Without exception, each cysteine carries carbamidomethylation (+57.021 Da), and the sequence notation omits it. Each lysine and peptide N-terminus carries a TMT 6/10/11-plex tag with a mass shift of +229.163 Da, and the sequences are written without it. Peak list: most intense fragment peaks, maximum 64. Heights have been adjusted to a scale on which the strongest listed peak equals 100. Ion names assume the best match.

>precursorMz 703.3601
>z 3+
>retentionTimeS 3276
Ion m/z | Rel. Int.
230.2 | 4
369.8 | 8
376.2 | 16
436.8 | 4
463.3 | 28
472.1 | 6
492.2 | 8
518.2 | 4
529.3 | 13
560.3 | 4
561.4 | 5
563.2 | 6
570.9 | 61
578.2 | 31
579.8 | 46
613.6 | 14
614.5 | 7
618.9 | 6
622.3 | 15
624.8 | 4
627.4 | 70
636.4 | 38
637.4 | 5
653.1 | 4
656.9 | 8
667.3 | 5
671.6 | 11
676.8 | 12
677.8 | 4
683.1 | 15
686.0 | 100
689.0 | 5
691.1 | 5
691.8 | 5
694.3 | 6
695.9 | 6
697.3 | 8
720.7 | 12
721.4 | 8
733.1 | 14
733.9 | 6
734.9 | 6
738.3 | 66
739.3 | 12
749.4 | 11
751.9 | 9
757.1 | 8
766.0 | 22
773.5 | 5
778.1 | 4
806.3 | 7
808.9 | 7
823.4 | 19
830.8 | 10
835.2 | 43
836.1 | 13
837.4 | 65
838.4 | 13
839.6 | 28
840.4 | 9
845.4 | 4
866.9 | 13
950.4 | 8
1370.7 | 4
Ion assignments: [(376.2, "y1"), (463.3, "y2"), (578.2, "y3"), (738.3, "y4"), (369.8, "y4^2+"), (837.4, "y5"), (950.4, "y6"), (618.9, "y9^2+"), (773.5, "y12^2+"), (808.9, "y13^2+"), (492.2, "b2"), (563.2, "b3"), (436.8, "b6^2+"), (472.1, "b7^2+"), (529.3, "b8^2+"), (579.8, "b9^2+"), (636.4, "b10^2+"), (1370.7, "b11"), (686.0, "b11^2+"), (766.0, "b12^2+"), (823.4, "b13^2+"), (560.3, "y3-18"), (721.4, "y4-17"), (667.3, "y10-18^2+"), (695.9, "y11-18^2+"), (570.9, "b9-18^2+"), (627.4, "b10-18^2+"), (676.8, "y10^2+ or b11-18^2+"), (866.9, "b14^2+ or y14^2+"), (697.3, "p-18^3+"), (838.4, "y5 isotope")]
Best hit: FN[Deamidated]AHGDANTIVCN[Deamidated]SK
Conf.: high
Alternative assignments: none close
Modified residues: deamidation on N2 and deamidation on N13
Calculated monoisotopic mass: 2107.0410 Da
Backbone bonds with an ion: 11 of 14
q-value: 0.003
From protein: Galectin-1 (LGALS1, P09382)
Residues: 50-64
Organism: Homo sapiens
Measured neutral mass: 2107.058 Da
Stretches of unproven order: F1-N2, H4-D6

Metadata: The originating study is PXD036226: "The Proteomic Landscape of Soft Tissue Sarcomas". organism=Homo sapiens. Sample details: material: formalin-fixed paraffin-embedded tumour tissue; clinical group: soft tissue sarcoma; mixed: 10 sarcoma patient samples plus pooled reference; fraction: high-pH fraction 04. The protein sample was treated with trypsin for digestion. The peptide ions were fragmented by CID; the mass spectrometer was Orbitrap Fusion Lumos. Low-resolution MS/MS; allow 0.5 m/z on fragment masses.